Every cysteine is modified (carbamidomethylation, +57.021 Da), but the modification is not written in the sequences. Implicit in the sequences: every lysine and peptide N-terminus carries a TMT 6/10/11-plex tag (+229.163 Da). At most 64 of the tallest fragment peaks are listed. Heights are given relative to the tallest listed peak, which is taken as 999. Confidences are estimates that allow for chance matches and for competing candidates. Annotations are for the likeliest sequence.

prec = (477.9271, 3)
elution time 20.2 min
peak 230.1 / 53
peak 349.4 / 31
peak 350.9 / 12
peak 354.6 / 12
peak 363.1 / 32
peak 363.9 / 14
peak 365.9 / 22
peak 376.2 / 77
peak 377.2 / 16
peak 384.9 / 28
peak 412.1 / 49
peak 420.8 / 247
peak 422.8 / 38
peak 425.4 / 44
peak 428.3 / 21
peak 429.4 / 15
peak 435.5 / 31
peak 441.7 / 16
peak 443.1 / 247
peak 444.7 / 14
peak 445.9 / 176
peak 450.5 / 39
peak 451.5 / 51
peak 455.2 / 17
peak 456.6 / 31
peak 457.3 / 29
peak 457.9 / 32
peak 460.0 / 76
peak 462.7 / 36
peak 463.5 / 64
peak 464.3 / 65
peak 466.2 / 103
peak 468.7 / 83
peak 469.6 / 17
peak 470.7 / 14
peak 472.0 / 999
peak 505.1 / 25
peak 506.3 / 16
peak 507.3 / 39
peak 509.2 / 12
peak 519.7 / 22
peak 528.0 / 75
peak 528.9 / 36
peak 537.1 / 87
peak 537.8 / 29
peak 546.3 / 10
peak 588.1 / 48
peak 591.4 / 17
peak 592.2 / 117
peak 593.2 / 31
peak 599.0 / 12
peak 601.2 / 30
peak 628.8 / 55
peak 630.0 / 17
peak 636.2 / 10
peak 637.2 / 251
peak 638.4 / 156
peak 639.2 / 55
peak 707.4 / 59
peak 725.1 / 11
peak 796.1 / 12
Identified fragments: y1 +K = 376.2 | y2 +E = 505.1 | y3 +S = 592.2 | y5++ +HD = 422.8 | b3 +MIN = 588.1 | b4++ +H = 363.1 | b5++ +D = 420.8 | b6++ +S = 464.3 | precursor-H2O+++ = 472.0 | y1 M+1 = 377.2 | y3 M+1 = 593.2
Likeliest peptide: MINHDSEK [95%]
Error: +0.1 ppm
Intensity explained: 41%
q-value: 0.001
From protein: Cullin-2 (Cul2, Q9D4H8)
Location: 622-629
Order not shown by the fragments: M1-N3

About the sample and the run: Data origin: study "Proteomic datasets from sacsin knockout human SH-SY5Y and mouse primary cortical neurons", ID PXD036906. Material from Mus musculus was analysed. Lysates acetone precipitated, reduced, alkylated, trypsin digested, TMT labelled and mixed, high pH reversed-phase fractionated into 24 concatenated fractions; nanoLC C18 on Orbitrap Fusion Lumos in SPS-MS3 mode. Digest: trypsin. Ion dissociation was performed by CID. Fragment tolerance: 0.5 m/z.